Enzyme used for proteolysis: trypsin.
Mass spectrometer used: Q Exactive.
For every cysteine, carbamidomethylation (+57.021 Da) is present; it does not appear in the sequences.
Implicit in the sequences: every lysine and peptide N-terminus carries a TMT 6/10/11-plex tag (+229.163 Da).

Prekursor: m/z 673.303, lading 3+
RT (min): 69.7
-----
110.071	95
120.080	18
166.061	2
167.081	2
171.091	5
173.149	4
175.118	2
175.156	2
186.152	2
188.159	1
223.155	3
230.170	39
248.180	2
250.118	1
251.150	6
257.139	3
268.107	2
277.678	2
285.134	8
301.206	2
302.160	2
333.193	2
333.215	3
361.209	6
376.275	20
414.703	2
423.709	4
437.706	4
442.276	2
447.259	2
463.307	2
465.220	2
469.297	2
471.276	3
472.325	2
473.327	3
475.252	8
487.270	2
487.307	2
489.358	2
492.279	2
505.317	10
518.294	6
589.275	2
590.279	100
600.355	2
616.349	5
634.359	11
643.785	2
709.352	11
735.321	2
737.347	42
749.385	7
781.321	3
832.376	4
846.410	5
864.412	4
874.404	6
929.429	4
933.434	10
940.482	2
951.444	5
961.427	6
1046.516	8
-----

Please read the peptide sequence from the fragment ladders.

Precursor at m/z 673.303 and 3+, hence neutral mass 2016.887 Da.

Start at 19.018 (water plus a proton) and follow the y series from the C-terminus:
y1 376.275: +357.257 = K(+229.16)
y2 505.317: +129.042 = E
y3 634.359: +129.042 = E
y4 749.385: +115.026 = D
y5 864.412: +115.027 = D
How far from the last y ion to MH+? 1153.48 = a gap (residues unknown)

b ions read from the N-terminal end; the starting point is a proton (1.007):
b1 361.209: +360.202 = M with the terminal +229.16
b2 475.252: +114.043 = N
b3 590.279: +115.027 = D
b4 737.347: +147.068 = F
b5 874.404: +137.057 = H

Across the two ladders, b 874.404 to the complement of y 864.412: 280.09 = a gap (residues unknown)

Reading, N- to C-terminus: MNDFH{280.09}DDEEK (unresolved stretches are given as masses).

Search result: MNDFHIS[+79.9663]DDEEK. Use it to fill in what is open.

280.09 Da is IS[+79.9663], whose residues add up to 280.082.
Peptide mass: 2016.891 Da (calculated).

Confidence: very high
Peaks accounted for:
* 110.071 = imm. H
* 120.080 = imm. F
* 223.155 = HI-CO internal
* 230.170 = intact tag
* 251.150 = HI internal
* 257.139 = FH-CO internal
* 285.134 = FH internal
* 333.215 = a1
* 361.209 = b1
* 376.275 = y1
* 423.709 = y5-H2O^2
* 437.706 = b5^2
* 447.259 = a2
* 475.252 = b2
* 487.307 = y2-H2O
* 505.317 = y2
* 590.279 = b3
* 616.349 = y3-H2O
* 634.359 = y3
* 643.785 = b9-H3PO4^2
* 709.352 = a4
* 737.347 = b4
* 749.385 = y4
* 846.410 = y5-H2O
* 864.412 = y5
* 874.404 = b5
* 933.434 = y6-H3PO4
* 1046.516 = y7-H3PO4